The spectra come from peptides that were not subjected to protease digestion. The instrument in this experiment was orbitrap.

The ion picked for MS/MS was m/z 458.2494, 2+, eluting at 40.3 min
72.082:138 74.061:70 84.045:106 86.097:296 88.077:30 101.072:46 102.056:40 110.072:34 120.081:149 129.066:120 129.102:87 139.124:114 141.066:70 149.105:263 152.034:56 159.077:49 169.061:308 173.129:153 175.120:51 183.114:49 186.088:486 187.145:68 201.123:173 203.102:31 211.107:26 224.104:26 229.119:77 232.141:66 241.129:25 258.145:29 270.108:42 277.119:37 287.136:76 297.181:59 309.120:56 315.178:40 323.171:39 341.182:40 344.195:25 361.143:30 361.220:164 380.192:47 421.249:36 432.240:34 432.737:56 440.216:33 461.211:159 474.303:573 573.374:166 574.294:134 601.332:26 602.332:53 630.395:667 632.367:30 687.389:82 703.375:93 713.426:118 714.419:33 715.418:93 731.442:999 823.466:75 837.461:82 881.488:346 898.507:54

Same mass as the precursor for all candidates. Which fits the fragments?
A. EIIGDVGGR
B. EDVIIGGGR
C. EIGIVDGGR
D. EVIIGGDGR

D (EVIIGGDGR). The b and y ions that match come to 2 for A, 2 for B, 2 for C and 7 for D.

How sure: highly likely
Fragment ions: imm(V) 72.082, imm(E-H2O) 84.045, imm(L/I) 86.097, a1 102.056, y1 175.120, a2 201.123, b2-H2O 211.107, b2 229.119, y2 232.141, y7^2+ 344.195, y5 461.211, y6 574.294, y7 687.389